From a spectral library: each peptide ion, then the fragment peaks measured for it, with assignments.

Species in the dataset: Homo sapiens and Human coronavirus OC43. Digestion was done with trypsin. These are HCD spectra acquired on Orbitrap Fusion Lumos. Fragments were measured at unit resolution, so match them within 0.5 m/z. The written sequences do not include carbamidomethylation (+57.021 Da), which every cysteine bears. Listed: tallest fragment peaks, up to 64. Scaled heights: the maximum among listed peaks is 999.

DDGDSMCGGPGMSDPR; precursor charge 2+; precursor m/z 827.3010
173.18;36
175.11;38 y1
203.26;29
231.04;68 b2
248.17;24
260.03;39 a3
270.10;28 b3-H2O
271.50;29
272.19;999 y2
273.08;121
288.16;55 b3
330.13;44
350.06;21
372.22;38
375.15;33 a4
378.94;22
385.01;23 b4-H2O
403.22;57 b4
432.35;21
441.22;44
445.16;22
454.12;22
465.39;24
472.13;68 b5-H2O
474.30;40 y4
484.30;28
488.12;87
489.15;28
490.06;65 b5
517.36;58 y10 2+
527.05;41
528.07;44
545.23;44
556.92;21
560.33;22
601.99;25
603.13;28 b6-H2O
604.18;30
621.07;37 b6
627.90;22
663.45;29
717.08;23
759.50;284 y7
762.56;55
763.51;33
774.35;34
794.58;22
799.61;24
809.37;41
810.52;44
816.26;132 y8
817.23;53 y8 iso1
818.59;55
859.35;22
873.23;332 y9
874.29;99 y9 iso1
883.63;38
1033.57;390 y10
1148.35;23
1164.43;94 y11
1165.30;49 y11 iso1
1251.41;63 y12
1252.20;22
1364.48;33 b14-H2O
Estimated probability: 0.99